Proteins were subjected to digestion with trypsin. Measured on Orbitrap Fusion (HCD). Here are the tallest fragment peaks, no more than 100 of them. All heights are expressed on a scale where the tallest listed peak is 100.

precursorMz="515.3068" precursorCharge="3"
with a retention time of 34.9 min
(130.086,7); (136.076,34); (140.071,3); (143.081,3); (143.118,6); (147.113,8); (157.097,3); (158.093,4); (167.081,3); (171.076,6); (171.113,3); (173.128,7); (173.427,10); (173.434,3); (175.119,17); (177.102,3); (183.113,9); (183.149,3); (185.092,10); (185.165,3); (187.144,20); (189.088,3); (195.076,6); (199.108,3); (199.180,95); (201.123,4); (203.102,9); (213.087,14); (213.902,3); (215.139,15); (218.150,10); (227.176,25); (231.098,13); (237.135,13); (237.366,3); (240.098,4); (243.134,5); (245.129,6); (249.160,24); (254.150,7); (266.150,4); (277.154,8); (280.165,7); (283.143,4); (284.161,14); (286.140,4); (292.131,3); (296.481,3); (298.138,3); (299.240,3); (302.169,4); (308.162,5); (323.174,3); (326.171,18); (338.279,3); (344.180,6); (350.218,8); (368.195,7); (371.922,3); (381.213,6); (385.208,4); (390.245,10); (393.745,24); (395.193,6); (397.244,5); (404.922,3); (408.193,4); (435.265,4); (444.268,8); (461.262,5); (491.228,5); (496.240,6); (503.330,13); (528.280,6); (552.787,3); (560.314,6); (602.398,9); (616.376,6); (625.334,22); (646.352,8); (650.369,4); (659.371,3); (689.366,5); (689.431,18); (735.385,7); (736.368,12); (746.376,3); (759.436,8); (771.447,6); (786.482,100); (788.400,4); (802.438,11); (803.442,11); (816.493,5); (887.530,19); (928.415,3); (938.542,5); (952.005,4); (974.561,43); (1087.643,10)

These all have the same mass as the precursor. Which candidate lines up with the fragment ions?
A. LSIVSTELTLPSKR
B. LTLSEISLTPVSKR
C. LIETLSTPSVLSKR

LIETLSTPSVLSKR (C). Count the b and y ions that match: 3 for A, 5 for B and 13 for C.

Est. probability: 99%
What each peak is:
mz,ion
786.482,y7
199.180,a2
974.561,y9
227.176,b2
393.745,y7²⁺
187.144,int(TL-CO)
887.530,y8
689.431,y6
326.171,int(IET-H2O)
175.119,y1
215.139,int(TL)
284.161,int(PSV)
213.087,int(ET-H2O)
231.098,int(ET)
503.330,y4
1087.643,y10
390.245,y3
185.092,int(PS)
183.113,int(LS-H2O)
203.102,int(ET-CO)
602.398,y5
444.268,y8²⁺
173.128,int(LS-CO)
344.180,int(IET)
171.076,int(ST-H2O)
243.134,int(IE)
397.244,int(PSVL)
266.150,int(PSV-H2O)
286.140,int(STP)
201.123,int(LS)
650.369,y12-H2O²⁺
302.169,int(TLS)
158.093,y1-NH3
385.208,int(TPSV)
435.265,y8-H2O²⁺
199.108,int(TP)
659.371,y12²⁺
189.088,int(ST)
171.113,int(TP-CO)
167.081,int(PS-H2O)
157.097,int(PS-CO)